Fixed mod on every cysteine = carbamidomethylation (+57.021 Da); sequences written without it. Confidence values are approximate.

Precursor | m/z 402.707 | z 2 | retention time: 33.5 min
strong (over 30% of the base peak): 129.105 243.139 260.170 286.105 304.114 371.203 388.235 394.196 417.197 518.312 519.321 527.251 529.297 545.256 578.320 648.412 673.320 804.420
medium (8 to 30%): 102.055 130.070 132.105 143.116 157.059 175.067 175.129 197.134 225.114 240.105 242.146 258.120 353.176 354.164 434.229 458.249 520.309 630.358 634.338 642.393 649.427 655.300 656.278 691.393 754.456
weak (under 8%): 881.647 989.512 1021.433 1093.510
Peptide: SSELQQL (prob. 0.99)
Share of listed intensity explained: 59%
Bond coverage: 5 of 6
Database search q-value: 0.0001
Precursor neutral mass: 803.399 Da
Interpreted peaks: 417.197 (b4), 804.420 (prec), 545.256 (b5), 260.170 (y2), 304.114 (b3), 286.105 (b3-H2O), 243.139 (y2-NH3), 371.203 (y3-NH3), 527.251 (b5-H2O), 673.320 (b6), 394.196 (prec-NH3++), 242.146 (y2-H2O), 655.300 (b6-H2O), 656.278 (b6-NH3), 132.105 (y1), 630.358 (y5), 175.067 (b2), 102.055 (imm(E)), 157.059 (b2-H2O)

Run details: For digestion, trypsin was used.